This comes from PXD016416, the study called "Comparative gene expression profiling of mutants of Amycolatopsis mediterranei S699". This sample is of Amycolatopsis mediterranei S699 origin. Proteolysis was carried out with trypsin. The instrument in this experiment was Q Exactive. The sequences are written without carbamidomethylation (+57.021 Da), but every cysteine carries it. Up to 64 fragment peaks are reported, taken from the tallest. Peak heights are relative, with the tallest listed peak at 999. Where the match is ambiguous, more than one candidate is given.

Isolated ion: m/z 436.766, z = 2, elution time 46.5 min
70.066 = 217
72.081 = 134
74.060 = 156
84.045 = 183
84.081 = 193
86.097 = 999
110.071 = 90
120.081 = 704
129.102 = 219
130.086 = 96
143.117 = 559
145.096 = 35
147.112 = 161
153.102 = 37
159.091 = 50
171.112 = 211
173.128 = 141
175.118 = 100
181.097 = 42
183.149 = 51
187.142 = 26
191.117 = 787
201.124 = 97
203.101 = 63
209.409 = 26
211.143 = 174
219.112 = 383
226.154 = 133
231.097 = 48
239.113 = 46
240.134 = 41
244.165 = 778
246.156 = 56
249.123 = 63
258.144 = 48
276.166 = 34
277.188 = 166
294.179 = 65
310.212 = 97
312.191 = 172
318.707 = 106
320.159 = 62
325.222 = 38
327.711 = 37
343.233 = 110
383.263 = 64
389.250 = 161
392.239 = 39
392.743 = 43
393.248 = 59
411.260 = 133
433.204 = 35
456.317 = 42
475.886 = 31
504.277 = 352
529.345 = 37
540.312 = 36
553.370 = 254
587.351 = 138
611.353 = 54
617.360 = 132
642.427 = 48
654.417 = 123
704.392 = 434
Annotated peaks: 70.066 (immonium P) | 72.081 (immonium V) | 74.060 (immonium T) | 84.081 (immonium K-NH3) | 86.097 (immonium L/I) | 120.081 (immonium F) | 129.102 (y1-H2O) | 130.086 (y1-NH3) | 147.112 (y1) | 183.149 (PL-CO internal) | 191.117 (a2) | 211.143 (PL internal) | 219.112 (b2) | 226.154 (y2-H2O) | 244.165 (y2) | 249.123 (FT internal) | 277.188 (y5 2+) | 294.179 (TPL-H2O internal) | 310.212 (PLV internal) | 312.191 (TPL internal) | 318.707 (y6-H2O 2+) | 320.159 (b3) | 325.222 (y3-H2O) | 327.711 (y6 2+) | 343.233 (y3) | 392.239 (y7-H2O 2+) | 411.260 (TPLV internal) | 456.317 (y4) | 553.370 (y5) | 611.353 (b6-H2O) | 654.417 (y6)
Hits:
1. AFTPLVPK - very high
Modifications: none
Explained intensity: 66%
Bonds covered: 6 of 7
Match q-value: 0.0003
Protein match: ROK family transcriptional regulator (RAM_15180, A0A9R0NVP1)
Position in protein: 357-364
Measured neutral mass: 871.517 Da
Likely interfering peptide: GLSLDITR (2+, m/z 437.75): 171.112 (b2) | 175.118 (y1) | 258.144 (b3) | 276.166 (y2) | 389.250 (y3) | 504.277 (y4) | 617.360 (y5) | 704.392 (y6)